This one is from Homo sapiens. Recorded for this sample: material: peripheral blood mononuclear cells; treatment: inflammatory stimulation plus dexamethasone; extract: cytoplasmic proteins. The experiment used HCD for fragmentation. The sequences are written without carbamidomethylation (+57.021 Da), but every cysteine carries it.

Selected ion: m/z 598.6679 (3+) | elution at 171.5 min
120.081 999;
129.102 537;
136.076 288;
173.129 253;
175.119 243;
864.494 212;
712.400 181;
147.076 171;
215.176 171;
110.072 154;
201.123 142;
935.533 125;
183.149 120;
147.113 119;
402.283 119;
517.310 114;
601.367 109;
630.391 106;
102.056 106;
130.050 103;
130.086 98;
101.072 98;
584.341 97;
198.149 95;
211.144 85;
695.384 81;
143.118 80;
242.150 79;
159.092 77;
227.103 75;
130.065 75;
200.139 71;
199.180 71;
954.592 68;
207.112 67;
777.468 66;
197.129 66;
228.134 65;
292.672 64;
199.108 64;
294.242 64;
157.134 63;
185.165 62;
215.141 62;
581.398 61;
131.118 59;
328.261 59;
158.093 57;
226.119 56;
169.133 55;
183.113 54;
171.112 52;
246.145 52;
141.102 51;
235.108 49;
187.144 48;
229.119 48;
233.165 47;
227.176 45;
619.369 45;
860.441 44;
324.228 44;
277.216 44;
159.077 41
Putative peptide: KALNNK(carb)FASFIDKVR - tentative, 55% or (carb)-KALNNKFASFIDKVR - speculative, 35%
The doubt is over which residue is modified.
Measured neutral mass: 1792.982 Da
Annotation (first sequence): 120.081 imm F | 175.119 y1 | 864.494 y7 | 935.533 y8 | 402.283 y3 | 517.310 y4 | 630.391 y5 | 695.384 b6-NH3 | 200.139 b2 | 777.468 y6 | 158.093 y1-NH3 | 183.113 b2-NH3